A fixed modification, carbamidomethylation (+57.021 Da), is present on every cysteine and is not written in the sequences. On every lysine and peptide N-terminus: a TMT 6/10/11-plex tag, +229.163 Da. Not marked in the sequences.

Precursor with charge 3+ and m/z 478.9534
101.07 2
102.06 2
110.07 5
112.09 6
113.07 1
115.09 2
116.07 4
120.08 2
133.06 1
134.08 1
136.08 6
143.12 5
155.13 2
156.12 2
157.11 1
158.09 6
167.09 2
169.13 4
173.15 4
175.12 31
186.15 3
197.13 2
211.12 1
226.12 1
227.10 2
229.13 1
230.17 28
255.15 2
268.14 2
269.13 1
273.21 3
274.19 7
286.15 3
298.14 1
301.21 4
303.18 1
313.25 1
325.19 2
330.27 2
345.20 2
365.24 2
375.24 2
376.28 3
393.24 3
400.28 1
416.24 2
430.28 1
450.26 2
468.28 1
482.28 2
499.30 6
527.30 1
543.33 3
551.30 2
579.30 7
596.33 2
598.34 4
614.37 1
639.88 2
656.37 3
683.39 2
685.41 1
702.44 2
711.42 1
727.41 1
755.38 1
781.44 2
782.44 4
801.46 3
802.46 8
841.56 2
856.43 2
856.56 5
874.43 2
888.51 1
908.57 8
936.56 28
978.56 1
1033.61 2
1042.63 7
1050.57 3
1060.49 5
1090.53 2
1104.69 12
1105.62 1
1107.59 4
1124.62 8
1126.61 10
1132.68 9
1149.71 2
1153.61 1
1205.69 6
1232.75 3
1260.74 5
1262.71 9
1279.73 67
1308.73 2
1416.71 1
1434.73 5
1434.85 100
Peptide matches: {"YGEKPVQR": "very high"}
Chemical formula: C59[13C]8H109N15[15N]2O17
Error: -0.9 ppm
Explained intensity: 53%
Bonds covered: 7 of 7
From protein: Succinate dehydrogenase flavoprotein subunit (sdhA, Q0K8F9)
Protein positions: 131-138
Measured neutral mass: 1433.838 Da
Residues the ladder does not order: none
Assignments:
101.07 Q immonium
102.06 E immonium
112.09 R-NH3 immonium
136.08 Y immonium
157.11 y1-H2O
158.09 y1-NH3
175.12 y1
230.17 cleaved tag
286.15 y2-NH3
303.18 y2
325.19 int PVQ
365.24 a1
393.24 b1
450.26 b2
482.28 y4-NH3
499.30 y4
551.30 a3
579.30 b3
856.56 y5
908.57 a4
936.56 b4
1033.61 b5
1042.63 y7
1104.69 a6
1132.68 b6
1232.75 a7
1260.74 b7
1434.85 p

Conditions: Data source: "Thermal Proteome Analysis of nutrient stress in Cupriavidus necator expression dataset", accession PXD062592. The analysed material came from Cupriavidus necator H16. Recorded for this sample: strain: H16; material: cells. The peptides come from proteins digested with trypsin. Acquisition instrument: Q Exactive. Fragment peaks have been charge-reduced to 1+ wherever their charge could be determined.